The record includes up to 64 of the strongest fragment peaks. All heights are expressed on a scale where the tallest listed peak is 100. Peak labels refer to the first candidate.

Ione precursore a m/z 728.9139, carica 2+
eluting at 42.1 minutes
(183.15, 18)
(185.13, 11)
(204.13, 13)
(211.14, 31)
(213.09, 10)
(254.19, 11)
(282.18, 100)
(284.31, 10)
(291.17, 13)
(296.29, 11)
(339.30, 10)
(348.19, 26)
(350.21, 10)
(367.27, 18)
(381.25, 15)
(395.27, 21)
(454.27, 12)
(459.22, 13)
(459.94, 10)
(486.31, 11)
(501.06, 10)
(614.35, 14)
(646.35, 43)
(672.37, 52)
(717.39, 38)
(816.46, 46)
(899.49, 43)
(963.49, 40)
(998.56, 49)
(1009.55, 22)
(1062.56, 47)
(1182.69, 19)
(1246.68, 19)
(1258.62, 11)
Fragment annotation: 204.13 -> y2+ +GK, 291.17 -> y3+ +S, 348.19 -> y4+ +G, 646.35 -> y7+ +GLQ, 717.39 -> y8+ +A, 816.46 -> y9+ +V, 963.49 -> y10+ +M(ox), 1062.56 -> y11+ +V, 1246.68 -> y13+ +AI, 672.37 -> y14++ +P, 211.14 -> b2+ +IP, 282.18 -> b3+ +A, 395.27 -> b4+ +I, 459.22 -> y5-NH3+, 899.49 -> y10-CH4SO+, 998.56 -> y11-CH4SO+, 1182.69 -> y13-CH4SO+, 183.15 -> a2+, 254.19 -> a3+, 367.27 -> a4+, 185.13 -> internal AI, 381.25 -> internal PAIV
Assignment: IPAIVM(ox)VAGLQGSGK
ID confidence: very high
Alternative assignments: none found
Formula: C64H113N17O19S
Precursor mass error: +0.9 ppm
Share of listed intensity explained: 83%
Bond coverage: 11 of 14
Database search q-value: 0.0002
Source protein: Signal recognition particle protein (ffh, Q8KD87)

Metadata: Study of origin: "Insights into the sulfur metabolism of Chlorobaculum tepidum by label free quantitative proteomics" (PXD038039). Biological source: Chlorobaculum tepidum TLS. Recorded for this sample: material: extracellular sulfur globules; time: 20 hours post incubation. Enzyme used for proteolysis: trypsin. MS/MS fragmentation: HCD.